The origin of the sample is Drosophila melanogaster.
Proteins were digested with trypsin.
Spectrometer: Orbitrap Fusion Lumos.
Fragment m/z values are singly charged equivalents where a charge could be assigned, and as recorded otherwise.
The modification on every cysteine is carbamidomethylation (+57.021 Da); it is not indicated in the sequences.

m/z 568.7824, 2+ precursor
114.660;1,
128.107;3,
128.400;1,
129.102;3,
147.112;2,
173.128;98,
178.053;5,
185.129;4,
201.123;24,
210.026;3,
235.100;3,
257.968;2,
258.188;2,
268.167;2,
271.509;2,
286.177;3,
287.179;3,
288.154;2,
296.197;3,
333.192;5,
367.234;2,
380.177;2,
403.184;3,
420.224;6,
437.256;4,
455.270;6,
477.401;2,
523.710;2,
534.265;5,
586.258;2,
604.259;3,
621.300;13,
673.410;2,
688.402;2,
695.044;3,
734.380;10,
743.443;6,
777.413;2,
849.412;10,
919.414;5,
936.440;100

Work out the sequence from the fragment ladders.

A precursor at m/z 568.7824 with charge 2+ means a neutral mass of 1135.550 Da.

y series, C-terminal end first, starting from the mass of water plus a proton (19.018):
y1 147.112: +128.094 = K
y2 333.192: +186.080 = W
y3 420.224: +87.032 = S
y4 534.265: +114.041 = N
y5 621.300: +87.035 = S
y6 734.380: +113.080 = L/I
y7 849.412: +115.032 = D
y8 936.440: +87.028 = S
Last y ion to MH+: 200.12 = possibly L/I + S, or T + V

We read the b series from the N-terminus, starting from a proton (1.007):
b2 201.123: +200.116 = possibly L/I + S, or T + V
b3 288.154: +87.031 = S
b4 403.184: +115.030 = D

Putting the steps together: [200.116]SDLSNSWK. This is not a full sequence. Mass does not tell L from I, so L stands for either.

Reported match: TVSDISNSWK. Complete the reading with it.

Gap 200.116 -> TV (200.116)
The peptide's calculated mass is 1135.551 Da.

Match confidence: 99%
Fragment annotation: 936.44 y8, 173.13 a2, 201.12 b2, 621.30 y5, 849.41 y7, 734.38 y6, 420.22 y3, 534.27 y4, 919.41 y8-NH3, 333.19 y2, 403.18 b4, 129.10 y1-H2O, 288.15 b3, 147.11 y1